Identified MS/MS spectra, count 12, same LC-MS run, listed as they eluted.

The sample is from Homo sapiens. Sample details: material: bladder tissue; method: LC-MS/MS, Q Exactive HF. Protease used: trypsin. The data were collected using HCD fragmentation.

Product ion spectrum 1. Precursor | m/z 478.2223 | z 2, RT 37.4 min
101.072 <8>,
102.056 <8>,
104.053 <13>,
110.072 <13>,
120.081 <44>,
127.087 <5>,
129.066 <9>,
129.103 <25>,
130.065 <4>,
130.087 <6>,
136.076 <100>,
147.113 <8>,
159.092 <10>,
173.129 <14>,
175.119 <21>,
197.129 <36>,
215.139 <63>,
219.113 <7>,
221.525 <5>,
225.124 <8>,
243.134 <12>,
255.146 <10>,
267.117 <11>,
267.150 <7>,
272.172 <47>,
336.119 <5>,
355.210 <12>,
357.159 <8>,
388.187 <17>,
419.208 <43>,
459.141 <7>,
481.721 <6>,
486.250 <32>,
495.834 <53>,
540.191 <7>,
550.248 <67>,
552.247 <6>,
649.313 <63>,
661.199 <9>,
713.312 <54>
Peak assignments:
- imm. Y, 136.076
- y(4)+, 550.248
- y(5)-CH4SO+, 649.313
- a(2)+, 215.139
- y(5)+, 713.312
- y(2)+, 272.172
- y(3)+, 419.208
- y(4)-CH4SO+, 486.250
- y(1)+, 175.119
- b(3)-H2O+, 388.187
- imm. M, 104.053
- y(3)-CH4SO+, 355.210
- b(2)+, 243.134
- y(4)-NH3++, 267.117
- y(2)-NH3+, 255.146
- b(2)-H2O+, 225.124
- a(1)+, 102.056
- y(5)++, 357.159
Top candidate: ELYMM(+15.99)PR [98%]
Error: -0.3 ppm
Cleavages seen: 5 of 6
Measured neutral mass: 954.430 Da

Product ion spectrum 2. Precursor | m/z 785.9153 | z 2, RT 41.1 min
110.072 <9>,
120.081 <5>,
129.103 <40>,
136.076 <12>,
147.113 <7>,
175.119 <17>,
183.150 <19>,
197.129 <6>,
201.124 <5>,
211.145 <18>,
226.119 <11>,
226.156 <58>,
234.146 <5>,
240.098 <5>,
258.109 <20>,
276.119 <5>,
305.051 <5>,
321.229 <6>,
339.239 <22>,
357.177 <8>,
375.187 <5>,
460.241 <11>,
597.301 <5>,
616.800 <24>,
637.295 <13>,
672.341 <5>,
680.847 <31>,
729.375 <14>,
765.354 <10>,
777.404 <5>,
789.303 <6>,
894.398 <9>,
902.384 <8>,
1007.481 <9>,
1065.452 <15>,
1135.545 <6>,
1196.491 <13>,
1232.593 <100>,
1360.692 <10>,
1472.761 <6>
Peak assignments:
- y(10)+, 1232.593
- internal PK, 226.156
- y(11)++, 680.847
- y(10)++, 616.800
- b(3)+, 339.239
- internal EQ, 258.109
- a(2)+, 183.150
- b(2)+, 211.145
- y(1)+, 175.119
- y(12)++, 729.375
- y(5)+, 637.295
- imm. Y, 136.076
- internal PQ, 226.119
- y(6)+, 765.354
- y(11)+, 1360.692
- y(8)+, 1007.481
- y(7)+, 894.398
- y(9)+, 1135.545
- b(3)-H2O+, 321.229
- parent-NH3++, 777.404
- internal EQ-H2O, 240.098
- y(11)-NH3++, 672.341
Top candidate: LPKPQLEQPYSDR [99%]
Error: +0.6 ppm
Cleavages seen: 9 of 12
Measured neutral mass: 1569.816 Da

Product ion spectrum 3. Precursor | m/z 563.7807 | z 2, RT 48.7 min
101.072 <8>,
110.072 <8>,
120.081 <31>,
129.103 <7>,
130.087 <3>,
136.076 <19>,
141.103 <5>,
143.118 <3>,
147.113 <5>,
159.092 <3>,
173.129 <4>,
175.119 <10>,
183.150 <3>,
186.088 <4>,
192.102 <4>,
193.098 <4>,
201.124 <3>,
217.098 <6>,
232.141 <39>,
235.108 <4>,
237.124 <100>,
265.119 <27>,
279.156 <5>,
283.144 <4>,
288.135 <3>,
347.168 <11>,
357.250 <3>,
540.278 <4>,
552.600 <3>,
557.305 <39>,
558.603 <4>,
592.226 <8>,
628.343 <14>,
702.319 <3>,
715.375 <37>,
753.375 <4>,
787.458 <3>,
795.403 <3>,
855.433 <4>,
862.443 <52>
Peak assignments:
- a(2)+, 237.124
- y(8)+, 862.443
- y(2)+, 232.141
- y(5)+, 557.305
- y(7)+, 715.375
- imm. F, 120.081
- b(2)+, 265.119
- imm. Y, 136.076
- y(6)+, 628.343
- y(3)+, 347.168
- y(1)+, 175.119
- internal FS-H2O, 217.098
- y(5)++, 279.156
- internal FS, 235.108
- y(5)-NH3+, 540.278
Top candidate: TYFSAPIN(+0.98)GR [99%]
Error: +1.2 ppm
Cleavages seen: 7 of 9
Measured neutral mass: 1125.547 Da

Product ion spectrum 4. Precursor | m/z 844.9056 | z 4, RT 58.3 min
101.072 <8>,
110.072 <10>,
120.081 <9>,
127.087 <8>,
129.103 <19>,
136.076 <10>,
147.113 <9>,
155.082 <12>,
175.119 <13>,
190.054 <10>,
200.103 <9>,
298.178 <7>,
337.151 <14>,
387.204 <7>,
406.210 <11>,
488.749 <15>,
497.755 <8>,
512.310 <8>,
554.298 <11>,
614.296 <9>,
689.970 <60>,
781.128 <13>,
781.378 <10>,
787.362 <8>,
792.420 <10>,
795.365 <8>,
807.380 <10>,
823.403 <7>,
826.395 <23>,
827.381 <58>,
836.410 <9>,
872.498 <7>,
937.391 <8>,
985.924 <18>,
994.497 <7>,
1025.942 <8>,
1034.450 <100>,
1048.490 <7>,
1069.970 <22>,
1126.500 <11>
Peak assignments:
- y(19)++, 1034.450
- y(19)+++, 689.970
- y(20)++, 1069.970
- y(18)++, 985.924
- b(4)-NH3+, 337.151
- y(1)+, 175.119
- internal GP, 155.082
- y(4)+, 406.210
- internal PPYPV, 554.298
- imm. H, 110.072
- imm. Y, 136.076
- y(7)+, 807.380
- b(2)+, 200.103
- b(6)+, 614.296
- y(19)-NH3++, 1025.942
- a(1)+, 101.072
- y(17)++, 937.391
- internal GP-CO, 127.087
- internal PVTTI, 512.310
- b(10)-H2O+, 994.497
- internal PVT, 298.178
Top candidate: QAGPPYPVTTIIAPPGHTGVAC(+57.02)SC(+57.02)HQC(+57.02)LSGSR [90%]
Error: +0.7 ppm
Cleavages seen: 9 of 31
Measured neutral mass: 3375.593 Da

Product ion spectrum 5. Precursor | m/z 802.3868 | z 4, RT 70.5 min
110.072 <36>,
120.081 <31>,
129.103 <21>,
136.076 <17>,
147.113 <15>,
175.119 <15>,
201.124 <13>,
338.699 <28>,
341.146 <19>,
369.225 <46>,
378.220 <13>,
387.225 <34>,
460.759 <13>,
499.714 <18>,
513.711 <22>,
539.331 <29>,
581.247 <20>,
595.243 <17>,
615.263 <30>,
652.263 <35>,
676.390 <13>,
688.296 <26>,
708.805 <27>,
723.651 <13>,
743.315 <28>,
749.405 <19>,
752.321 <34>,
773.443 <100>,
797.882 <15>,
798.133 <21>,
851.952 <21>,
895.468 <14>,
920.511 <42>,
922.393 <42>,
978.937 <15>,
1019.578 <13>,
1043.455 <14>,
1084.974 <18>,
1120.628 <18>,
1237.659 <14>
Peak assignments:
- y(7)+, 773.443
- y(3)+, 369.225
- b(16)++, 922.393
- y(8)+, 920.511
- imm. H, 110.072
- b(11)++, 652.263
- b(13)++, 752.321
- y(7)++, 387.225
- imm. F, 120.081
- b(16)+++, 615.263
- y(5)+, 539.331
- y(6)++, 338.699
- b(13)-H2O++, 743.315
- b(12)++, 708.805
- b(9)++, 513.711
- parent-NH3++++ isotope, 798.133
- y(15)++, 851.952
- internal PQD, 341.146
- y(10)+, 1120.628
- b(19)-H2O++, 1084.974
- imm. Y, 136.076
- b(10)++, 595.243
- y(1)+, 175.119
- parent-NH3++++, 797.882
- b(17)++, 978.937
- y(16)++, 895.468
- b(18)++, 1043.455
- y(8)++, 460.759
- y(6)+, 676.390
- internal IS, 201.124
- y(9)+, 1019.578
Top candidate: HGDQHEGQHYNISPQDLETVFPHGLPPR isolated at M+1 [90%]
Cleavages seen: 15 of 27
Measured neutral mass: 3205.518 Da (M+1 peak)

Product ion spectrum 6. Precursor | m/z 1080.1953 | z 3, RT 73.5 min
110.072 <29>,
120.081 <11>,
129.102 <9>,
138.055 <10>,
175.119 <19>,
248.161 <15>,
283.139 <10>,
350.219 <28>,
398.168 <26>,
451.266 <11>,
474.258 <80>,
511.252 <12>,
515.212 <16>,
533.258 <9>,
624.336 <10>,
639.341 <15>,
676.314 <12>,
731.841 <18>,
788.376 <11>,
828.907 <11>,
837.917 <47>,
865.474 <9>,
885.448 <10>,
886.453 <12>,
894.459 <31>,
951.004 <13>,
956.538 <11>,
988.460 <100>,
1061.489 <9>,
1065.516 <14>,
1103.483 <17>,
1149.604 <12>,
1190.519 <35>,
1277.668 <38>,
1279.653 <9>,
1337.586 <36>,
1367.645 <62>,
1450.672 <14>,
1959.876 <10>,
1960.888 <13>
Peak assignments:
- y(9)+, 988.460
- y(4)+, 474.258
- b(15)++, 837.917
- b(11)+, 1277.668
- y(12)+, 1337.586
- y(11)+, 1190.519
- b(16)++, 894.459
- imm. H, 110.072
- b(3)+, 350.219
- internal PNAD, 398.168
- y(10)+, 1103.483
- internal PSQSD, 515.212
- b(11)++, 639.341
- y(2)+, 248.161
- y(13)+, 1450.672
- b(17)++, 951.004
- b(10)+, 1149.604
- y(6)+, 676.314
- internal PNADL, 511.252
- b(15)-H2O++, 828.907
- b(4)+, 451.266
- imm. F, 120.081
- internal PNADLL, 624.336
- internal PNA, 283.139
- b(16)-H2O++, 885.448
- b(8)+, 865.474
- y(1)-H2O+, 129.102
Top candidate: LVHTTAIEHFQPNADLLFSDPSQSDPETK isolated at M+1 [90%]
Cleavages seen: 14 of 28
Measured neutral mass: 3237.564 Da (M+1 peak)

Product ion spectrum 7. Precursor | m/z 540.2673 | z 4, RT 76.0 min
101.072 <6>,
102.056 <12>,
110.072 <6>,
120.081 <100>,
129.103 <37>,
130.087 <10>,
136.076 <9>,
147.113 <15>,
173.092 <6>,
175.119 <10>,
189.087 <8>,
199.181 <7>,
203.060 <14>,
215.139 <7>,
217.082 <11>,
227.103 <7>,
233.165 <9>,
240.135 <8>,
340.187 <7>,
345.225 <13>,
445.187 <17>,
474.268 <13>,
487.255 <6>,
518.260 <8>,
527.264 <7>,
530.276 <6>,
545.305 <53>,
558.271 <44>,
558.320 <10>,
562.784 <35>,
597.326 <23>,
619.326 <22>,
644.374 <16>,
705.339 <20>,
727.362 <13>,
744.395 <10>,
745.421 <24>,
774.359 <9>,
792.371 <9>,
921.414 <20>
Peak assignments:
- imm. F, 120.081
- y(1)-H2O+, 129.103
- y(9)++, 562.784
- y(10)++, 619.326
- b(7)+, 921.414
- y(1)+, 147.113
- y(12)++, 727.362
- imm. E, 102.056
- internal SE, 217.082
- y(1)-NH3+, 130.087
- b(6)-H2O+, 774.359
- imm. Y, 136.076
- b(6)+, 792.371
- y(8)-H2O++, 518.260
- internal SE-CO, 189.087
- y(8)++, 527.264
Top candidate: (+42.01)-C(+57.02)LELFSELAEDKENYKK [90%]
Error: +4.7 ppm
Cleavages seen: 6 of 16
Measured neutral mass: 2157.040 Da
Likely also present: KEPELFQTVAEGLR, 3+, precursor 539.63. Ions: y(1)+ 175.119, y(3)+ 345.225, y(4)+ 474.268, y(5)+ 545.305, b(5)+ 597.326, y(6)+ 644.374, b(6)+ 744.395, y(7)+ 745.421

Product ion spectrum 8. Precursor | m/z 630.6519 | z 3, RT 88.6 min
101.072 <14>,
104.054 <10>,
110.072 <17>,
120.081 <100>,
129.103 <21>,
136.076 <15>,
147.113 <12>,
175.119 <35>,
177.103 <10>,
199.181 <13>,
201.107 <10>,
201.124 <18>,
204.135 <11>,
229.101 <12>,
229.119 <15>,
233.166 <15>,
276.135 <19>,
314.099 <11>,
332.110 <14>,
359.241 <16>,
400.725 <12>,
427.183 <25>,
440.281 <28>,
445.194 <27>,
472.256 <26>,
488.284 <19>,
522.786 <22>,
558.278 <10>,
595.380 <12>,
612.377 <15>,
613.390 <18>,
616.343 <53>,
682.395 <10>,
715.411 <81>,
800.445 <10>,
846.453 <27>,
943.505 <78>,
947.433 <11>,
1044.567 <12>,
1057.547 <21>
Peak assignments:
- imm. F, 120.081
- y(6)+, 715.411
- y(8)+, 943.505
- y(5)+, 616.343
- y(1)+, 175.119
- y(7)+, 846.453
- b(4)+, 445.194
- y(8)++, 472.256
- b(4)-H2O+, 427.183
- y(9)+, 1057.547
- y(4)+, 488.284
- internal FQ, 276.135
- a(2)+, 201.124
- y(3)+, 359.241
- b(2)+, 229.119
- internal DDT, 332.110
- imm. Q, 101.072
- internal PM, 229.101
- internal DDT-H2O, 314.099
- b(5)+, 558.278
- internal PM-CO, 201.107
- imm. M, 104.054
Top candidate: IDDTIFQNPMVQEAIR [99%]
Error: -0.8 ppm
Cleavages seen: 11 of 15
Measured neutral mass: 1888.934 Da

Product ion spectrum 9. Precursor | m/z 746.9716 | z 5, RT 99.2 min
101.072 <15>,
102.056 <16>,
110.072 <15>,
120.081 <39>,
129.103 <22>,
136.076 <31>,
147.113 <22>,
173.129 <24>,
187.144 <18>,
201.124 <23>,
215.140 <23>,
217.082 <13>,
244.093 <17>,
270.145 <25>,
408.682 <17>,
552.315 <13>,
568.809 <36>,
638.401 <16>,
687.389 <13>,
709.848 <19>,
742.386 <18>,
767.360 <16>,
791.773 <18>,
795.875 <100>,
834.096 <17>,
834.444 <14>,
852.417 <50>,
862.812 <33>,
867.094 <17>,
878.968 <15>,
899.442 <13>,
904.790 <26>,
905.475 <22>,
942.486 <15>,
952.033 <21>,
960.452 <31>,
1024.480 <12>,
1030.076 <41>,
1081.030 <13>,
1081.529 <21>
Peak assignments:
- y(13)++, 795.875
- y(14)++, 852.417
- y(16)++, 960.452
- imm. Y, 136.076
- y(23)+++, 904.790
- b(2)+, 215.140
- y(1)+, 147.113
- y(1)-H2O+, 129.103
- y(18)++ isotope, 1081.529
- y(11)++, 709.848
- a(2)+, 187.144
- y(22)+++, 867.094
- imm. E, 102.056
- y(12)++, 767.360
- y(24)+++, 942.486
- imm. Q, 101.072
- imm. H, 110.072
- y(18)++, 1081.030
- internal DT, 217.082
- y(17)++, 1024.480
Top candidate: LTC(+57.02)ADTTAALLTSHLLQSEIGDYDETLDREHLK isolated at M+1 [90%]
Cleavages seen: 12 of 32
Measured neutral mass: 3729.822 Da (M+1 peak)

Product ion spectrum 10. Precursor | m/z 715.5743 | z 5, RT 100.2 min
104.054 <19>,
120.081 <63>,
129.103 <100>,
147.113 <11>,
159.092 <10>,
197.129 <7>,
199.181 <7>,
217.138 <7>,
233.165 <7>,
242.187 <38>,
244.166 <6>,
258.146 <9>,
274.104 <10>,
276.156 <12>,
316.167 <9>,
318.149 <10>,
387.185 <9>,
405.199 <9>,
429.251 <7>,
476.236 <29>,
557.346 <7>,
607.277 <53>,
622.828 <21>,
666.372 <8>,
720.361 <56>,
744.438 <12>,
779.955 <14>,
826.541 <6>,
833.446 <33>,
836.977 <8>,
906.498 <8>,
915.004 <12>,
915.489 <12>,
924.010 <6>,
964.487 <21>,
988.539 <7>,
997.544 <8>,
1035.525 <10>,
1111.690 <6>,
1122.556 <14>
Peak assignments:
- y(1)-H2O+, 129.103
- imm. F, 120.081
- y(6)+, 720.361
- y(5)+, 607.277
- b(2)+, 242.187
- y(7)+, 833.446
- y(4)+, 476.236
- y(8)+, 964.487
- imm. M, 104.054
- y(10)+, 1122.556
- b(15)++, 779.955
- b(14)++, 744.438
- y(2)+, 276.156
- b(18)-NH3++, 915.489
- b(18)-H2O++, 915.004
- y(1)+, 147.113
- y(9)+, 1035.525
- internal TDG, 274.104
- y(2)-H2O+, 258.146
- internal PAF, 316.167
- y(3)+, 405.199
- y(3)-H2O+, 387.185
- b(19)++, 997.544
- b(16)++, 836.977
- internal PAFI, 429.251
- b(19)-H2O++, 988.539
- b(4)-NH3++, 197.129
- b(5)+, 557.346
- b(18)++, 924.010
Top candidate: LKPAFIKPYGTVTAANSSFLTDGASAMLIMAEEK isolated at M+1 [90%]
Cleavages seen: 17 of 33
Measured neutral mass: 3572.835 Da (M+1 peak)

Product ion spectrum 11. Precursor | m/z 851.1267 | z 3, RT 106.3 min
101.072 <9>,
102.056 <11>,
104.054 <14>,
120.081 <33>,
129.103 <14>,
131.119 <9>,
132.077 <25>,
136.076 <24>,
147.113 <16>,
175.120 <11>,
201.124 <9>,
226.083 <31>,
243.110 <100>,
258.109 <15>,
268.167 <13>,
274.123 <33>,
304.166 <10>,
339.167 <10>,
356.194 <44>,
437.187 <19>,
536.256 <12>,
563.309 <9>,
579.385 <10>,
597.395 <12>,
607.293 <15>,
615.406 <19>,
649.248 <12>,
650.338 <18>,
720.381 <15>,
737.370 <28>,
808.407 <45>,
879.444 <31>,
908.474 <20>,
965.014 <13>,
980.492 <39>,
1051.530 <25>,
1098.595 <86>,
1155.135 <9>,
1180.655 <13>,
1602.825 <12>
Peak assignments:
- b(2)+, 243.110
- y(21)++, 1098.595
- b(3)+, 356.194
- imm. F, 120.081
- b(2)-NH3+, 226.083
- y(17)++, 908.474
- imm. M, 104.054
- internal LPG, 268.167
- y(18)++, 965.014
- y(10)+, 1180.655
- y(14)+, 1602.825
- y(1)+, 175.120
- b(3)-NH3+, 339.167
- y(22)++, 1155.135
- imm. Q, 101.072
Top candidate: NQLPGLLGGVGPMHSVVQLFQGFR [90%]
Error: +2.1 ppm
Cleavages seen: 7 of 23
Measured neutral mass: 2550.358 Da

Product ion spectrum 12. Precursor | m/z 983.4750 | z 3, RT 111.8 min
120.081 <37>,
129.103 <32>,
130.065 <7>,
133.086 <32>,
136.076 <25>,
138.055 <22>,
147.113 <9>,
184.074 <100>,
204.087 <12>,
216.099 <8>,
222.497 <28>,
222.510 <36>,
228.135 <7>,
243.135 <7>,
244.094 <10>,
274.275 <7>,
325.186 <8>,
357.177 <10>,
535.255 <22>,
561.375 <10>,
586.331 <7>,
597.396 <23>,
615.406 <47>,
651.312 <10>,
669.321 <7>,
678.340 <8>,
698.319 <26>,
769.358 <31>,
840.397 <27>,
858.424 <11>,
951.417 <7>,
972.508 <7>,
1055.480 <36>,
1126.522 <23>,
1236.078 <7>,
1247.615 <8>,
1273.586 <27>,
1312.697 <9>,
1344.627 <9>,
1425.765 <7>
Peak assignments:
- imm. F, 120.081
- y(9)+, 1055.480
- y(1)-H2O+, 129.103
- y(6)+, 769.358
- y(11)+, 1273.586
- y(7)+, 840.397
- y(5)+, 698.319
- imm. Y, 136.076
- y(10)+, 1126.522
- y(4)+, 535.255
- b(9)+, 858.424
- internal EIN, 357.177
- y(1)+, 147.113
- y(12)+, 1344.627
- b(12)+, 1247.615
- b(4)-H2O+, 325.186
- y(8)-NH3+, 951.417
Top candidate: AGLTVSDVDIFEINEAFASQAAYC(+57.02)VEK isolated at M+1 [90%]
Cleavages seen: 11 of 26
Measured neutral mass: 2947.403 Da (M+1 peak)